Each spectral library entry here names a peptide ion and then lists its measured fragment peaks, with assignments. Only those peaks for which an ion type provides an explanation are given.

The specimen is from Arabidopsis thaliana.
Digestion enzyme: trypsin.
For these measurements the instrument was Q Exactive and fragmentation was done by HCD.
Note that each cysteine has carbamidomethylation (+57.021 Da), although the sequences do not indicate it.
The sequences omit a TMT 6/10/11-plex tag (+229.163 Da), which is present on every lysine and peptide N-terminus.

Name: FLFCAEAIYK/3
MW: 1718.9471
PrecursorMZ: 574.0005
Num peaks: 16
120.0822 334 immonium F
133.0446 242 immonium C(cam)
136.0773 365 immonium Y
201.0895 117 internal AE
230.1729 363 cleaved tag
376.2804 513 y1
490.3277 504 b2
539.3456 999 y2
637.3991 380 b3
652.4313 202 y3
723.4697 160 y4
769.4363 97 a4
797.4316 240 b4
868.4694 183 b5
997.5145 233 b6
1068.5487 94 b7
Match confidence: 0.99

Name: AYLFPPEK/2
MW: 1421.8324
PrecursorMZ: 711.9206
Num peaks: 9
230.1688 999 cleaved tag
273.2120 81 a1
301.2050 237 b1
376.2733 312 y1
464.2699 256 b2
577.3488 252 b3
602.3679 185 y3
699.4210 283 y4
724.4188 121 b4
Match confidence: 0.99

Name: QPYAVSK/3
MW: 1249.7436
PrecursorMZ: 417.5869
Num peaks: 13
136.0748 93 immonium Y
230.1692 324 cleaved tag
330.2320 106 a1
358.2268 999 b1
376.2751 272 y1
455.2754 68 b2
463.3053 655 y2
562.3753 136 y3
590.3477 59 a3
618.3439 194 b3
633.4099 76 y4
661.3842 57 a4
689.3804 149 b4
Match confidence: 0.99

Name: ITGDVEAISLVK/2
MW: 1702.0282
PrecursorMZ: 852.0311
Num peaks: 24
230.1740 999 cleaved tag
315.2644 251 a1
343.2602 311 b1
376.2829 595 y1
444.3094 79 b2
475.3515 165 y2
588.4360 125 y3
616.3624 512 b4
675.4742 282 y4
715.4323 139 b5
788.5597 80 y5
844.4749 300 b6
859.6017 117 y6
915.5159 337 b7
988.6501 90 y7
1028.6021 209 b8
1087.7130 94 y8
1097.6357 98 b9-H2O
1115.6403 147 b9
1210.7184 67 b10-H2O
1228.7218 59 b10
1259.7712 54 y10
1327.8076 99 b11
1360.8077 114 y11
Match confidence: 0.99